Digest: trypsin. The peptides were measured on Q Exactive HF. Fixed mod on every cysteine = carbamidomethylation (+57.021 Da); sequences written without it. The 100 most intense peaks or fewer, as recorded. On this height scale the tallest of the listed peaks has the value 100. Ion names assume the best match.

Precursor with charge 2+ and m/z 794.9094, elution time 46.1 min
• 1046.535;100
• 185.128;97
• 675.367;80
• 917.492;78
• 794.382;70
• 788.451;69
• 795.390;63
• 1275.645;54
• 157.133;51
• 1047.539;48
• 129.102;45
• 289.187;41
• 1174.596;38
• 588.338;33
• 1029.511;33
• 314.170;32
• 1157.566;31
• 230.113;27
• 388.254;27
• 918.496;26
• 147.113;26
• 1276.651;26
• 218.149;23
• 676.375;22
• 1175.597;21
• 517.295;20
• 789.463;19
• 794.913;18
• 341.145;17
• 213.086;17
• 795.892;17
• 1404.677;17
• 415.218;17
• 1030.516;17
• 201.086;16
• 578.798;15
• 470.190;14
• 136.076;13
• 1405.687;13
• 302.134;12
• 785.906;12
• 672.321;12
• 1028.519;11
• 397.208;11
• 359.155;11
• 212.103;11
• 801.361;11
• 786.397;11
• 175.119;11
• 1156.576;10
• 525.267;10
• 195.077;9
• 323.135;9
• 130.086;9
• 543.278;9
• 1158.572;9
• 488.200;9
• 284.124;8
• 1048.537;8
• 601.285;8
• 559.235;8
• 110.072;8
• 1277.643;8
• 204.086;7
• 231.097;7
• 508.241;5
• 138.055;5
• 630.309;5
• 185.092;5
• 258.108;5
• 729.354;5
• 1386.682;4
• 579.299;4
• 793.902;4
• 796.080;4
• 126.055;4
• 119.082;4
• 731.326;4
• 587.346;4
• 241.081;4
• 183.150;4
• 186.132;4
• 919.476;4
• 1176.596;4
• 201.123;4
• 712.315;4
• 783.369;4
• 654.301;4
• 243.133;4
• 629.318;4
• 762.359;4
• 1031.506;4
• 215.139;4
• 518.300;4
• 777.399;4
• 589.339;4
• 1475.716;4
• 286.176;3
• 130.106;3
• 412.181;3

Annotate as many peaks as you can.
147.113: y1; 218.149: y2; 289.187: y3; 388.254: y4; 517.295: y5; 588.338: y6; 675.367: y7; 788.451: y8; 917.492: y9; 1046.535: y10; 1174.596: y11; 1275.645: y12; 1404.677: y13; 1475.716: y14; 185.128: b2; 314.170: b3; 415.218: b4; 543.278: b5; 672.321: b6; 801.361: b7; 129.102: y1-H2O; 130.086: y1-NH3; 201.123: y2-NH3; 1028.519: y10-H2O; 1029.511: y10-NH3; 1156.576: y11-H2O; 1157.566: y11-NH3; 578.798: y11-H2O++; 629.318: y12-H2O++; 1386.682: y13-H2O; 729.354: y14-H2O++; 397.208: b4-H2O; 525.267: b5-H2O; 654.301: b6-H2O; 157.133: a2; 286.176: a3; 785.906: p-H2O++; 786.397: p-NH3++; 201.086: int. AE; 212.103: int. TQ-H2O; 213.086: int. ET-H2O; 215.139: int. EL-CO; 230.113: int. TQ; 231.097: int. ET; 243.133: int. EL; 258.108: int. QE; 284.124: int. AET-H2O; 302.134: int. AET; 341.145: int. ETQ-H2O; 359.155: int. ETQ; 488.200: int. ETQE; 130.106: y1-H2O isotope; 186.132: b2 isotope; 518.300: y5 isotope; 579.299: y11-H2O++ isotope; 589.339: y6 isotope; 676.375: y7 isotope; 918.496: y9 isotope; 1030.516: y10-NH3 isotope; 1047.539: y10 isotope; 1048.537: y10 2nd isotope; 1158.572: y11-NH3 isotope; 1175.597: y11 isotope; 1176.596: y11 2nd isotope; 1276.651: y12 isotope; 1277.643: y12 2nd isotope; 1405.687: y13 isotope

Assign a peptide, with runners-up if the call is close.
1. LAETQEELSAEVAAK, 99%

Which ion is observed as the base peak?
The annotation at m/z 1046.535 is y10, which stands for the last 10 residues (EELSAEVAAK), charge 1+.

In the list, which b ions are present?
b2, b3, b4, b5, b6 and b7.

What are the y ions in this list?
y1, y2, y3, y4, y5, y6, y7, y8, y9, y10, y11, y12, y13 and y14.

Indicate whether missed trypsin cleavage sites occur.
Count: 0.